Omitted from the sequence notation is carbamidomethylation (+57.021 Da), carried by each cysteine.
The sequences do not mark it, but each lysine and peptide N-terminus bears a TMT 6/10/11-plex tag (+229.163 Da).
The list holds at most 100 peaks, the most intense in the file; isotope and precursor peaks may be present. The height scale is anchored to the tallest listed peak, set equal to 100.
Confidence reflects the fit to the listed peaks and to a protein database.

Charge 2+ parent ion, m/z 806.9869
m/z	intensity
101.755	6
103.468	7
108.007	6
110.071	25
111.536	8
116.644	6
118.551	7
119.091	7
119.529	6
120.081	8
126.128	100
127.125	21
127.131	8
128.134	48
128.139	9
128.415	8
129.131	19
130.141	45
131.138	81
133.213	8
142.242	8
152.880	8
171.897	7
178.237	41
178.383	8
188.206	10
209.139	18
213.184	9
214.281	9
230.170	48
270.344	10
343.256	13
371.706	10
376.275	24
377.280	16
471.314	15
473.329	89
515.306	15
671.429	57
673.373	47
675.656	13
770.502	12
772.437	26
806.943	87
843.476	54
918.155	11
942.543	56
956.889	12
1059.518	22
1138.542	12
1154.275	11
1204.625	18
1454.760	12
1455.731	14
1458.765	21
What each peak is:
376.275,y1
473.329,y2
671.429,y4
770.502,y5
343.256,b1
471.314,b2
673.373,b4
772.437,b5
843.476,b6
942.543,b7
230.170,whole tag
126.128,tag reporter
127.125,tag reporter
127.131,tag reporter
128.134,tag reporter
128.139,tag reporter
129.131,tag reporter
130.141,tag reporter
131.138,tag reporter
Best match: LQSDVAVPTPK (prob. 0.99)
Precursor error: -0.6 ppm | Matched intensity: 61% | Bond coverage: 8 of 10 | Source protein: Enoyl reductase (ER) domain-containing protein (CRYZ, A0ABI7XTE9) | Protein positions: 45-55 | Taxon: Felis catus | Neutral mass: 1611.959 Da

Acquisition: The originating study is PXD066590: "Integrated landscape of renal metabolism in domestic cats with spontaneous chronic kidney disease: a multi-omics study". Sampled organism(s): Felis catus. Sample details: material: kidney medulla. Digestion enzyme: trypsin. The instrument was Orbitrap Fusion Lumos.